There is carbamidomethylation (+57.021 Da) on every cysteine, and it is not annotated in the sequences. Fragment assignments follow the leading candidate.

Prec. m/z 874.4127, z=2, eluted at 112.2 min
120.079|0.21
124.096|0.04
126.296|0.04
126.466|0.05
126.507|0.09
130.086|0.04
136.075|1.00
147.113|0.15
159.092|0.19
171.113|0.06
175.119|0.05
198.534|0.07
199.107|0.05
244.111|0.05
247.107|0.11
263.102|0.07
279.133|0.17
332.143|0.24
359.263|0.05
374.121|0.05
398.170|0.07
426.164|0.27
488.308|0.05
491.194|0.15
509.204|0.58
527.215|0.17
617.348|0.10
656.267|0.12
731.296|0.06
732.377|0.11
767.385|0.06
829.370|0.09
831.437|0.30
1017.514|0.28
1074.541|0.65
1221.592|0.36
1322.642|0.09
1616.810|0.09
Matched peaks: 147.113 y1; 359.263 y3; 488.308 y4; 617.348 y5; 732.377 y6; 831.437 y7; 1017.514 y8; 1074.541 y9; 1221.592 y10; 1322.642 y11; 263.102 b2; 426.164 b3; 527.215 b4; 731.296 b6; 130.086 y1-NH3; 509.204 b4-H2O; 656.267 b5-H2O; 398.170 a3; 374.121 int. DEE; 120.079 imm. F; 136.075 imm. Y; 159.092 imm. W
Peptide call: (fo)-SFYTFGWVDEELVK
Match confidence: high, 85%
Mods: formylation on the N-terminus | Elemental formula: C84H114N16O25 | Calculated monoisotopic mass: 1746.8141 Da | Error: -1.9 ppm | Intensity explained: 78% | Species: Sordaria macrospora | Order not shown by the fragments: S1-F2, L12-V13

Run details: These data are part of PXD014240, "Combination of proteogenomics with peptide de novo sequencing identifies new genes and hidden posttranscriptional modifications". The biological material was derived from Sordaria macrospora. Conditions of this sample: strain: R19027 (wild type); genotype: wild type; genome: PRJNA391581; material: mycelium; time: 7 days; medium: BMM liquid medium; method: trypsin digestion, pH 8. The digesting enzyme was trypsin.